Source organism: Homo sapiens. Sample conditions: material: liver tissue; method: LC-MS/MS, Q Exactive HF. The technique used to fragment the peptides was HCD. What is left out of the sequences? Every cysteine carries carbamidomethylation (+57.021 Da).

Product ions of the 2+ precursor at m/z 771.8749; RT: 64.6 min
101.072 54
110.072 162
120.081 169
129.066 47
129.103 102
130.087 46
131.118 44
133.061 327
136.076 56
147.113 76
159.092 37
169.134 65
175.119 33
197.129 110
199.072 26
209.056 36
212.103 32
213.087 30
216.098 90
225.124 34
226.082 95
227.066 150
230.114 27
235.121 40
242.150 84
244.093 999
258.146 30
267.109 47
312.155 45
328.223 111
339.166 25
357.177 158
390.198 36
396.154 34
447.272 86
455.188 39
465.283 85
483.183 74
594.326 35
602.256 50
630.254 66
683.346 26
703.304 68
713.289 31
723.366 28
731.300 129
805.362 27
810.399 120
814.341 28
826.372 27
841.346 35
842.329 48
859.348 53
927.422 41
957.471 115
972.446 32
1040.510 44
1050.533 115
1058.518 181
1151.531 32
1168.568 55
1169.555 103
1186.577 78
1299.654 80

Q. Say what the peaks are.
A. {"y3 +PVL": 328.223, "y4 +H": 465.283, "y5 +E": 594.326, "y6 +E": 723.366, "y7 +S": 810.399, "y8 +F": 957.471, "y9 +T": 1058.518, "y10 +Q": 1186.577, "y11 +L": 1299.654, "b2 +DQ": 244.093, "b3 +L": 357.177, "y4-H2O": 447.272, "y9-H2O": 1040.510, "y10-H2O": 1168.568, "y10-NH3": 1169.555, "b2-H2O": 226.082, "b2-NH3": 227.066, "b3-H2O": 339.166, "a2": 216.098, "int PV-CO": 169.134, "int PV": 197.129, "int QT-H2O": 212.103, "int QT": 230.114, "int HP": 235.121, "int QL": 242.150, "int EH": 267.109, "int EEH": 396.154, "int SEEH": 483.183, "immonium Q": 101.072, "immonium H": 110.072, "immonium F": 120.081}

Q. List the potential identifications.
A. DQLQTFSEEHPVL
Estimated confidence: 99%